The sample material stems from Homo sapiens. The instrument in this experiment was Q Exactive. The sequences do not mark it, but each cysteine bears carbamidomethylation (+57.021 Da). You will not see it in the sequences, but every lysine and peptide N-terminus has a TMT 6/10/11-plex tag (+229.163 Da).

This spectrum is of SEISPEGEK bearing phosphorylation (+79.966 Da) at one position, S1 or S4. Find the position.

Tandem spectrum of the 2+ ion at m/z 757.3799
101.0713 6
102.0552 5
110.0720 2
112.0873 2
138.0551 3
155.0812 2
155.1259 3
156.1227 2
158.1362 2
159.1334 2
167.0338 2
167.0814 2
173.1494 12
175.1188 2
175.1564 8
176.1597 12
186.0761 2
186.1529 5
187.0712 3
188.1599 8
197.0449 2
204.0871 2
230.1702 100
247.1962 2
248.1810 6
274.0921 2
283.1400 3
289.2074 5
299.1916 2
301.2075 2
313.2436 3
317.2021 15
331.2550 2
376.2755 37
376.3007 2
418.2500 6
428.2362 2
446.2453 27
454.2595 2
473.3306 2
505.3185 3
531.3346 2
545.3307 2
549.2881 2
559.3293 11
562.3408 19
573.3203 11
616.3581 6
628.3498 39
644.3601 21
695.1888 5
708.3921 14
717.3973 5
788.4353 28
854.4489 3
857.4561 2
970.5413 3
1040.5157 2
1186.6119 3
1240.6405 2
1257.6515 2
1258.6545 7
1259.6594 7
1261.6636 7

b1+ at 317.2021, b2+ at 446.2453 and b3+ at 559.3293 will fit S4 but will not fit S1. The peptide is SEIS[+79.9663]PEGEK; the site is S4.

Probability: 99%
Fragment matches: y1+ (376.2755), y2+ (505.3185), y3+ (562.3408), y5+ (788.4353), b1+ (317.2021), b2+ (446.2453), b3+ (559.3293), y6-H3PO4+ (857.4561), y7-H3PO4+ (970.5413), b2-H2O+ (428.2362), b4-H3PO4+ (628.3498), b6-H3PO4+ (854.4489), b8-H3PO4+ (1040.5157), a1+ (289.2074), a2+ (418.2500), a3+ (531.3346), prec-H3PO4++ (708.3921), internal-EG (187.0712), imm. E (102.0552), whole tag (230.1702)